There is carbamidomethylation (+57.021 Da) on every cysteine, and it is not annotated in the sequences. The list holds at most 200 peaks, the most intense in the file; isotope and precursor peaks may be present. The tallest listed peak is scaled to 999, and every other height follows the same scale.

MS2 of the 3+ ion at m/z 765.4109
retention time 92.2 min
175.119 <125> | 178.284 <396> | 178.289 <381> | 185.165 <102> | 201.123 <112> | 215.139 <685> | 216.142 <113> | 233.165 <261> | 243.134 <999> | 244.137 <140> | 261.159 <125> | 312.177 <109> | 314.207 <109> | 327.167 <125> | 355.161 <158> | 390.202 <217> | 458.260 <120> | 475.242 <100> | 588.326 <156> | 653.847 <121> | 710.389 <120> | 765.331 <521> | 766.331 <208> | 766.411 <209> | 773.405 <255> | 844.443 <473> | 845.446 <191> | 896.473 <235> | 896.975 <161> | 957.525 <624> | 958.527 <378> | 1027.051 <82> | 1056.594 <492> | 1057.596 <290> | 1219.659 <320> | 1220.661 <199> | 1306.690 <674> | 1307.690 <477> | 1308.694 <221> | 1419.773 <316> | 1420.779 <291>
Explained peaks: 175.12 is y1, 312.18 is y2, 475.24 is y3, 588.33 is y4, 773.41 is y6, 844.44 is y7, 957.53 is y8, 1056.59 is y9, 1219.66 is y10, 1306.69 is y11, 653.85 is y11²⁺, 1419.77 is y12, 710.39 is y12²⁺, 896.47 is y16²⁺, 243.13 is b2, 390.20 is b3, 215.14 is a2, 201.12 is SI internal, 233.17 is FL-CO internal, 261.16 is FL internal, 314.21 is SIL internal, 216.14 is a2 isotope, 244.14 is b2 isotope, 845.45 is y7 isotope, 896.98 is y16²⁺ isotope, 958.53 is y8 isotope, 1057.60 is y9 isotope, 1220.66 is y10 isotope, 1307.69 is y11 isotope, 1308.69 is y11 2nd isotope, 1420.78 is y12 isotope
Putative IDs: {"LEFLGDSILSYVIANALYHR": 0.99}
Calculated mass: 2293.2107 Da | Matched intensity: 80% | Cleavages seen: 14 of 19 | Protein match: Ribonuclease 3 (rnc, P0A7Y2) | Position in protein: 40-59

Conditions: Taxonomy: Escherichia coli. The sample: run type: fraction series; strain: K12; material: affinity pull-down eluate from cell lysate; genotype: SPA-tagged yacL; treatment: anti-FLAG pull-down, bait YacL; extract: sulfo-SDA crosslinked tryptic peptides, peptide size exclusion fraction; fraction: SEC fraction 07. Protein cleavage by trypsin. Instrument = Orbitrap Fusion Lumos.